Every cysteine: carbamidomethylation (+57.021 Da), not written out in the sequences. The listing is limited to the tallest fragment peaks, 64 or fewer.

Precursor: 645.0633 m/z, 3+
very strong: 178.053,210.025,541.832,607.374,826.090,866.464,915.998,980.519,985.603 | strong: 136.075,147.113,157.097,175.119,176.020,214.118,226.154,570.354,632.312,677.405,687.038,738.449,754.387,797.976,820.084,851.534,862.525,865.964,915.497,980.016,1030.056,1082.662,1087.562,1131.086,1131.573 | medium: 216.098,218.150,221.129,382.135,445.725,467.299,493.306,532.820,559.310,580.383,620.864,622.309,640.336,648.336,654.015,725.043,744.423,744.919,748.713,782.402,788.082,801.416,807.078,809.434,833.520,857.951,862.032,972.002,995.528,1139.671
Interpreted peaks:
147.113 y1 +K
218.150 y2 +A
985.603 y10
493.306 y10++
1082.662 y11 +P
541.832 y11++
1139.671 y12 +G
570.354 y12++
620.864 y13++ +T
677.405 y14++ +L
797.976 y17++ +GAI
862.032 y18++ +K
607.374 y19+++ +P
467.299 b5
580.383 b6 +I
851.534 b9 +LTG
532.820 y11-H2O++
833.520 b9-H2O
216.098 internal GTG
Candidate: IPKGAILTGPPGTGKTLLAK (highly likely, 90%)
Modified residues: none
Monoisotopic mass: 1932.1772 Da
Precursor error: -4.7 ppm
Intensity explained: 30%
Bond coverage: 11 of 19
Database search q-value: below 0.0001
Measured neutral mass: 1932.168 Da

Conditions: Species in the dataset: Homo sapiens and Mus musculus. Peptides were generated by digestion with trypsin. The spectra were recorded on Q Exactive.